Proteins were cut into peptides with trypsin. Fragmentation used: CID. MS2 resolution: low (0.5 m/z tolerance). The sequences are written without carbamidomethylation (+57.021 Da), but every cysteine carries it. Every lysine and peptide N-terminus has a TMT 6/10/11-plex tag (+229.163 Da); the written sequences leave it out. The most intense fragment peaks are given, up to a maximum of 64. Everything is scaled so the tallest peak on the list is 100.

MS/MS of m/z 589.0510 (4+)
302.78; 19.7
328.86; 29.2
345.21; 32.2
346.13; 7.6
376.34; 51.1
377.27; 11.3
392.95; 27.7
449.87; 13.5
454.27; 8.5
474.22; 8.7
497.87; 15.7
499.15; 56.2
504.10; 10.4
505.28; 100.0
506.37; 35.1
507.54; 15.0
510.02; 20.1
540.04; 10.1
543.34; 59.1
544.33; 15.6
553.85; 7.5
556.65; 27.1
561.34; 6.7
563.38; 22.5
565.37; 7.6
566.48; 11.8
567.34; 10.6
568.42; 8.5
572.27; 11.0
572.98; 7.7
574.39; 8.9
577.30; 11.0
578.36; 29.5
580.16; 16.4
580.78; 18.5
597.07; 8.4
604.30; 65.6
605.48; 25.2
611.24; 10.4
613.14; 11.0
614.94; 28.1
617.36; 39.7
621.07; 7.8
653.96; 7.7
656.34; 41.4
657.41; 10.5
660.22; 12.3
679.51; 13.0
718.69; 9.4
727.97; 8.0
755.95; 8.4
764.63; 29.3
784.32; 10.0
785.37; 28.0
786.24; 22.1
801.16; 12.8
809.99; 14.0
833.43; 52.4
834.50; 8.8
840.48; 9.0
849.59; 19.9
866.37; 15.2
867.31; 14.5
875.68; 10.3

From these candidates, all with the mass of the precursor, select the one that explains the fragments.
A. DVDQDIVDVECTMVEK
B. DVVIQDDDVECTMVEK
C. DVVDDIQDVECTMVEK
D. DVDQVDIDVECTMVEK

Answer: B
Matched ions (b and y): 9 for A, 14 for B, 9 for C and 11 for D.

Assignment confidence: highly likely, 90%
What each peak is:
345.21 b1
376.34 y1
377.27 y1 iso1
505.28 y2
506.37 y2 iso1
543.34 b3
544.33 b3 iso1
565.37 b8++
604.30 y3
605.48 y3 iso1
614.94 b9++
656.34 b4
657.41 b4 iso1
679.51 b10++
727.97 y10++
785.37 y11++
809.99 b12++
849.59 y12++
875.68 b13++